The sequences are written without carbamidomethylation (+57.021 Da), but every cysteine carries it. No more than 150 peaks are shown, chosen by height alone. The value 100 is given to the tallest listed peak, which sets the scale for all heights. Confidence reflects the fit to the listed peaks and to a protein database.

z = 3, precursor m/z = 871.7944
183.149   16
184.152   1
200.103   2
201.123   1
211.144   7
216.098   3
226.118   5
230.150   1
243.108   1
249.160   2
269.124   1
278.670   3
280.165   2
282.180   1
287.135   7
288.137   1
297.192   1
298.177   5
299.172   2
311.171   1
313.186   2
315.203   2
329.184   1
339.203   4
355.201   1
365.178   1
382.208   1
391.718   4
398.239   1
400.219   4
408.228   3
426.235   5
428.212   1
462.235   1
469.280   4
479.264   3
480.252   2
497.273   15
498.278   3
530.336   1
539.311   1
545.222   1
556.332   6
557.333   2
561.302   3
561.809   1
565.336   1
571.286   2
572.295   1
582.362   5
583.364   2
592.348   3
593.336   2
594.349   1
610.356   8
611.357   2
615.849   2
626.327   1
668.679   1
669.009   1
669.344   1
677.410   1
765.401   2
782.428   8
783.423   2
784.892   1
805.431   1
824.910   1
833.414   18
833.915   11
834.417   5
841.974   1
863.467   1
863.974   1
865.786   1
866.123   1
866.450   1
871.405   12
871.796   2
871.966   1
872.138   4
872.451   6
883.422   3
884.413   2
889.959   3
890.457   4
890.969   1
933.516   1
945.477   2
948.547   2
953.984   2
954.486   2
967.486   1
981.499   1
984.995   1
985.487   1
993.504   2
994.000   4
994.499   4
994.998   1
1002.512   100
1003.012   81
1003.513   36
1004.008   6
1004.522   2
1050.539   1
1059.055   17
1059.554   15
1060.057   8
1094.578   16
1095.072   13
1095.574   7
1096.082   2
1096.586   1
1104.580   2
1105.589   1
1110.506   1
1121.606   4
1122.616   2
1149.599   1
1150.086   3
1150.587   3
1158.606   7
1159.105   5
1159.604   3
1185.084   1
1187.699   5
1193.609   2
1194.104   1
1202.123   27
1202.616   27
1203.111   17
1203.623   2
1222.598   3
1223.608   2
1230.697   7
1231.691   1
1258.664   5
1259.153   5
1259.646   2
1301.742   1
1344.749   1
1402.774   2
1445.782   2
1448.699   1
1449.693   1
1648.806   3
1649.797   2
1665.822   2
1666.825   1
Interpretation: PLSQALPQLPGSSSEPLEPEPGRAR - 0.99
Calculated mass: 2612.3558 Da; Share of listed intensity explained: 87%; Bond coverage: 13 of 24; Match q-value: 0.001; Source protein: Prolyl hydroxylase EGLN2 (EGLN2, Q96KS0); Species: Homo sapiens; Precursor neutral mass: 2612.361 Da; Peptide ends: one end was not made by the enzyme; Order not shown by the fragments: G11-E15, P16-E18, P19-E20, P21-R25
Identified fragments:
183.149 → a2
184.152 → a2 isotope
200.103 → internal QA
201.123 → internal LS
211.144 → b2
216.098 → internal SQ
226.118 → internal PQ
269.124 → internal SQA-H2O
278.670 → y5^2
280.165 → b3-H2O
282.180 → internal ALP
287.135 → internal SQA
288.137 → internal SQA isotope
298.177 → b3
311.171 → internal LSQ-H2O
313.186 → internal QAL
329.184 → internal LSQ
339.203 → internal LPQ
355.201 → internal LPGS
391.718 → y7^2
398.239 → a4
400.219 → internal LSQA
408.228 → b4-H2O
426.235 → b4
469.280 → a5
479.264 → b5-H2O
497.273 → b5
498.278 → b5 isotope
539.311 → y5-NH3
545.222 → internal PGSSSE
556.332 → y5
557.333 → y5 isotope
561.302 → y10^2
561.809 → y10^2 isotope
582.362 → a6
583.364 → a6 isotope
592.348 → b6-H2O
593.336 → b6-NH3
610.356 → b6
611.357 → b6 isotope
765.401 → y7-NH3
782.428 → y7
784.892 → y15^2
833.414 → y16^2
833.915 → y16^2 isotope
834.417 → y16^2 2nd isotope
865.786 → precursor-H2O^3
866.123 → precursor-H2O^3 isotope
866.450 → precursor-H2O^3 2nd isotope
871.796 → precursor^3
872.138 → precursor^3 isotope
889.959 → y17^2
890.457 → y17^2 isotope
945.477 → y18-NH3^2
948.547 → b9
953.984 → y18^2
954.486 → y18^2 isotope
993.504 → y19-H2O^2
994.000 → y19-NH3^2
994.499 → y19-NH3^2 isotope
994.998 → y19-NH3^2 2nd isotope
1002.512 → y19^2
1003.012 → y19^2 isotope
1003.513 → y19^2 2nd isotope
1004.008 → y19^2 3rd isotope
1050.539 → y20-NH3^2
1059.055 → y20^2
1059.554 → y20^2 isotope
1060.057 → y20^2 2nd isotope
1094.578 → y21^2
1095.072 → y21^2 isotope
1095.574 → y21^2 2nd isotope
1096.082 → y21^2 3rd isotope
1104.580 → y10-NH3
1105.589 → y10-NH3 isotope
1121.606 → y10
1122.616 → y10 isotope
1149.599 → y22-H2O^2
1150.086 → y22-NH3^2
1150.587 → y22-NH3^2 isotope
1158.606 → y22^2
1159.105 → y22^2 isotope
1159.604 → y22^2 2nd isotope
1193.609 → y23-NH3^2
1194.104 → y23-NH3^2 isotope
1202.123 → y23^2
1202.616 → y23^2 isotope
1203.111 → y23^2 2nd isotope
1203.623 → y23^2 3rd isotope
1258.664 → y24^2
1648.806 → y16-NH3
1649.797 → y16-NH3 isotope
1665.822 → y16
1666.825 → y16 isotope

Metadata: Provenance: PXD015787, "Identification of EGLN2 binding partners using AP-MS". Taxonomy: Homo sapiens. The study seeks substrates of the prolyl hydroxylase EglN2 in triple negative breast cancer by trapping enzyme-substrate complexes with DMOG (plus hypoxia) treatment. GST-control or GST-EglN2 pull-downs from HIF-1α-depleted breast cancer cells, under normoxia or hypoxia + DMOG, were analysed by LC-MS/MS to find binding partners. The sample: material: cell lysate GST pull-down; extract: GST affinity purification, tryptic peptides. Digested with trypsin. Fragmentation by HCD; spectra measured on Q Exactive.